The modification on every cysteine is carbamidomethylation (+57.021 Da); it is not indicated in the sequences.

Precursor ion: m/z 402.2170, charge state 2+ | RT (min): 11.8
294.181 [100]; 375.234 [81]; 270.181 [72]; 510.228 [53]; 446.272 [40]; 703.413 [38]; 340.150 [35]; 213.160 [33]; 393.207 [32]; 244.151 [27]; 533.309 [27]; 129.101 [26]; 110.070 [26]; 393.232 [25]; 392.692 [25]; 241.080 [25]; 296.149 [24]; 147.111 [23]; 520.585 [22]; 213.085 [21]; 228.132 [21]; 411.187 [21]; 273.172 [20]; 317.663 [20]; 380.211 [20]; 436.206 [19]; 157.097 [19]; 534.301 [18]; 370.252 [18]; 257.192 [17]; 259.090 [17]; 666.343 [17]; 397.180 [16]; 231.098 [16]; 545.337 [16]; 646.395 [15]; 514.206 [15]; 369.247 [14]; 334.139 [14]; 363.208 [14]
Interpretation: EEVASLR (confidence 95%)
Theoretical neutral mass: 802.4185 Da
Precursor error: +1.2 ppm
Intensity explained: 27%
Source protein: Periplakin (PPL, O60437)
Position in protein: 1306-1312
Taxon: Homo sapiens
Neutral mass: 802.419 Da
Stretches of unproven order: S5-R7
Labelled peaks:
- a2, 231.098
- b2-H2O, 241.080
- b2, 259.090
- y5^2, 273.172
- b3-H2O, 340.150
- y3, 375.234
- precursor-H2O^2, 393.207
- b4-H2O, 411.187
- y4, 446.272
- y5, 545.337

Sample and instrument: The sample under study is from Homo sapiens. The sample: strain: HepaRG; material: differentiated HepaRG cells. enzyme=trypsin. Which instrument? 6550 iFunnel Q-TOF LC/MS.